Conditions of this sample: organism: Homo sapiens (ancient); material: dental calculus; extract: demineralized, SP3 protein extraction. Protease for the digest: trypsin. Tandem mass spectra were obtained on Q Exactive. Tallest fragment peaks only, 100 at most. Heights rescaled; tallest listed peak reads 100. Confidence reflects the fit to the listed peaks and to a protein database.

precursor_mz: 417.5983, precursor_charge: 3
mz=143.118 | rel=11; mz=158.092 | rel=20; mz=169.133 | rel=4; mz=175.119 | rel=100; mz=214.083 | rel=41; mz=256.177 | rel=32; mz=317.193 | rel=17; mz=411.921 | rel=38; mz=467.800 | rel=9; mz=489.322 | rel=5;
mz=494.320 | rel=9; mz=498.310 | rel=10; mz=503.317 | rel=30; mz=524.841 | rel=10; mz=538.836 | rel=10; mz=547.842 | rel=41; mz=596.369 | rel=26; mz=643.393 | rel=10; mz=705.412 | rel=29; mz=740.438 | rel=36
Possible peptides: {"RVVRPGGIVAAR": "very high"}
Modifications: none | Cleavages seen: 7 of 11 | Residues whose order the peaks leave open: V3-R4, G6-V9
Fragment annotation:
  175.119 y1
  317.193 y3
  643.393 y7
  740.438 y8
  498.310 y10++
  547.842 y11++
  256.177 b2
  467.800 b9++
  503.317 b10++
  538.836 b11++
  158.092 y1-NH3
  494.320 b4-NH3
  705.412 b7-NH3
  411.921 parent-NH3+++